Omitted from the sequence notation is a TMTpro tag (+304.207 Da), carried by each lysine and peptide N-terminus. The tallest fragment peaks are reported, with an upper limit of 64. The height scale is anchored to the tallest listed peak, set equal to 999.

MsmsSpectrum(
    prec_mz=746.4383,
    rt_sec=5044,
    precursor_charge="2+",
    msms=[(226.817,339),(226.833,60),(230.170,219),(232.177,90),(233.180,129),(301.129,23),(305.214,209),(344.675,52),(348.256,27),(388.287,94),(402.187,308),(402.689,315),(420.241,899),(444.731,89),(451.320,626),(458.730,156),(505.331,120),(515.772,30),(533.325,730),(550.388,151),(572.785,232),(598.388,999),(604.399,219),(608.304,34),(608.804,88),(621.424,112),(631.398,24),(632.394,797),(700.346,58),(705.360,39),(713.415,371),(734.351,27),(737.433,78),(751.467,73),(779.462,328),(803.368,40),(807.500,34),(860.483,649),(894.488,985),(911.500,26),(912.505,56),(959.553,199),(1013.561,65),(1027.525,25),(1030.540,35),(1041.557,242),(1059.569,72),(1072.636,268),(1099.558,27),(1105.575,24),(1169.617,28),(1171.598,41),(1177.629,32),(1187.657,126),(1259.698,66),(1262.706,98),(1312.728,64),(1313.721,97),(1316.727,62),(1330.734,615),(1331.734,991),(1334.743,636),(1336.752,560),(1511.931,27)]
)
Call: DLVFDFK
Confidence: almost certain
PTMs: only the fixed ones; Chemical formula: C59[13C]14H112N10[15N]4O18; Precursor error: -0.6 ppm; Intensity explained: 55%; Protein's organism: Bdellovibrio bacteriovorus; Order taken from the database: none
Peak labels:
* 598.388 = y(2)
* 894.488 = b(5)
* 420.241 = b(1)
* 632.394 = b(3)
* 533.325 = b(2)
* 860.483 = y(4)
* 451.320 = y(1)
* 713.415 = y(3)
* 779.462 = b(4)
* 1072.636 = y(6)
* 1041.557 = b(6)
* 604.399 = a(3)
* 305.214 = tag ion
* 959.553 = y(5)
* 505.331 = a(2)
* 737.433 = p-H2O(2+)
* 751.467 = a(4)
* 1013.561 = a(6)

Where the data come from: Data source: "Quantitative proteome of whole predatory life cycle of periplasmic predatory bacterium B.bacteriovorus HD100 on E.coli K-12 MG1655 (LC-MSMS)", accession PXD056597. Sample from Bdellovibrio bacteriovorus HD100. Recorded for this sample: strain: HD100 and K-12 MG1655; material: cell pellet; genotype: wild type; medium: Ca/HEPES buffer. The sample was digested using trypsin. The data come from Orbitrap Fusion Lumos.